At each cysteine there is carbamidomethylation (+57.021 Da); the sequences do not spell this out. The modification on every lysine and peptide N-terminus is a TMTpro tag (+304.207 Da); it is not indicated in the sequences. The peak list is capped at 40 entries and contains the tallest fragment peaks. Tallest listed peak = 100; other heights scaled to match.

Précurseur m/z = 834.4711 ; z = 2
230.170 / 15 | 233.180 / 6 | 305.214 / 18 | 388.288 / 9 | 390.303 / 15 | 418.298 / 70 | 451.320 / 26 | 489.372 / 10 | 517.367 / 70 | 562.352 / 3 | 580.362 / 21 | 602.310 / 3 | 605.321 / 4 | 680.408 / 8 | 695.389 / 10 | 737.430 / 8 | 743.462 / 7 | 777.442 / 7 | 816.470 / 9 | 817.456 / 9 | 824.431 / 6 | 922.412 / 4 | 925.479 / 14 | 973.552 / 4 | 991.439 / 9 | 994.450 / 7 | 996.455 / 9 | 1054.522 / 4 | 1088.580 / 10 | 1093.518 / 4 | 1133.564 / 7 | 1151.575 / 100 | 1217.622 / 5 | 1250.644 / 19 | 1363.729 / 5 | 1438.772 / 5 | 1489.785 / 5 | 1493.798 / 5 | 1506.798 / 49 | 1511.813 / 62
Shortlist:
* LVPETEDEK | very high, 99%
Theoretical neutral mass: 1666.9275 Da; Error: +0.1 ppm; Bonds covered: 8 of 8; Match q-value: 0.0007; From protein: Cytosolic acyl coenzyme A thioester hydrolase (Acot7, Q64559); Protein positions: 348-356; Protein's organism: Rattus norvegicus; Measured neutral mass: 1666.928 Da; Specificity: one end was not made by the enzyme
Interpreted peaks:
| m/z | ion |
|---|---|
| 305.21 | cleaved tag |
| 390.30 | a1 |
| 418.30 | b1 |
| 451.32 | y1 |
| 489.37 | a2 |
| 517.37 | b2 |
| 562.35 | y2-H2O |
| 580.36 | y2 |
| 695.39 | y3 |
| 743.46 | b4 |
| 824.43 | y4 |
| 925.48 | y5 |
| 973.55 | b6 |
| 1054.52 | y6 |
| 1088.58 | b7 |
| 1133.56 | y7-H2O |
| 1151.58 | y7 |
| 1217.62 | b8 |
| 1250.64 | y8 |

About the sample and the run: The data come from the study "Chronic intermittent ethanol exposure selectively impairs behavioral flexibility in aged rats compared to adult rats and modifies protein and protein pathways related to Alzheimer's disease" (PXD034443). The material is from Rattus norvegicus. Conditions of this sample: material: hippocampus; time: young adult (8 weeks old at start); tmt mix: ethanol gavage and water gavage rats; fraction: 18. Protease used: trypsin. Acquisition was done on Q Exactive HF.